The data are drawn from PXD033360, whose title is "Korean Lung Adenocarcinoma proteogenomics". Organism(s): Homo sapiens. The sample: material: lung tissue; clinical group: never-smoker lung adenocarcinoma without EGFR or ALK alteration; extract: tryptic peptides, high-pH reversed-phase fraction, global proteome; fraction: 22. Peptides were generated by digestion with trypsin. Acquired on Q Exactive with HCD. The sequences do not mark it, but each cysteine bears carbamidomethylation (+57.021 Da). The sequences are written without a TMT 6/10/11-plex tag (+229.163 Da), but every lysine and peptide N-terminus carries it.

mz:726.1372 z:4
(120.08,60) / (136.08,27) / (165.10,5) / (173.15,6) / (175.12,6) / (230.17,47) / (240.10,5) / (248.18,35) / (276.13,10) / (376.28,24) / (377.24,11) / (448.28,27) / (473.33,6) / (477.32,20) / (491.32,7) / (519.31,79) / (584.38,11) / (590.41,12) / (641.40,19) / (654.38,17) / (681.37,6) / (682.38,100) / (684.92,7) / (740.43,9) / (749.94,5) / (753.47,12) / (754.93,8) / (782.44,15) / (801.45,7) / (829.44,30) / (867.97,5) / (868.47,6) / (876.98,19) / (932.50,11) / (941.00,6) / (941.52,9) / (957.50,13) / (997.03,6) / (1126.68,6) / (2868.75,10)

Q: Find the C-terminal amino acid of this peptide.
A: The residue is lysine (K).

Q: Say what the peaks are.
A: 120.08 F immonium; 136.08 Y immonium; 230.17 cleaved tag; 276.13 int(FQ); 376.28 y1; 377.24 b1; 448.28 b2; 477.32 y2; 491.32 a3; 519.31 b3; 584.38 y6(2+); 590.41 y3; 641.40 y7(2+); 654.38 a4; 682.38 b4; 684.92 y8(2+); 740.43 y9-H2O(2+); 753.47 y4; 801.45 a5; 829.44 b5; 957.50 b6

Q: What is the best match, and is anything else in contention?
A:
* FAAYFQQGDM[+15.9949]ESNGKYITK - 90%

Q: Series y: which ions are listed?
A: y1, y2, y3, y4, y6, y7 and y8.